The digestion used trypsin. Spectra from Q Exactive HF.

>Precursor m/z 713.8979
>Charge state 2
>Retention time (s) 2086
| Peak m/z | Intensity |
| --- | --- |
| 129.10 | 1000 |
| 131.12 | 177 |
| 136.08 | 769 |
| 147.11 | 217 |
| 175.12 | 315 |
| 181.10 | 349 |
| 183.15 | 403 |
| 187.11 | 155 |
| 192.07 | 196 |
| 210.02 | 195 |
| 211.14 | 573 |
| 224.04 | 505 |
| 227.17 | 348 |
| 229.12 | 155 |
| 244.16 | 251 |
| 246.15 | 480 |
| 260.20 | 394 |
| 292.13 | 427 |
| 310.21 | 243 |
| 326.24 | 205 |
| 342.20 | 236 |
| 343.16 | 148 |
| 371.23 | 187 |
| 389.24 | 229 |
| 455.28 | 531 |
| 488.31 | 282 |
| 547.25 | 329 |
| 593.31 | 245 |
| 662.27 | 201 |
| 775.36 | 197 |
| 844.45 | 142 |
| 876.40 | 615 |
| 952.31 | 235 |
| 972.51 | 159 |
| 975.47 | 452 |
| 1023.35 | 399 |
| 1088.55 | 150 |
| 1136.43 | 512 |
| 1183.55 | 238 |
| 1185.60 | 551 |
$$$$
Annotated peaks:
876.40 y8
1185.60 y11
246.15 y2
975.47 y9
547.25 y5
175.12 y1
593.31 y11^2+
310.21 internal PLV
662.27 y6
775.36 y7
1088.55 y10
Proposed peptide: KLPLVTIDGEDAR (high, 99%)
Modifications: none; Elemental formula: C62H107N17O21; Calculated monoisotopic mass: 1425.7827 Da; Precursor error: -1.0 ppm; Intensity explained: 28%; Bonds covered: 9 of 12; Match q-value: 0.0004; Observed mass: 1425.781 Da; Order not fixed by the main ion series: K1-L2, G9-D11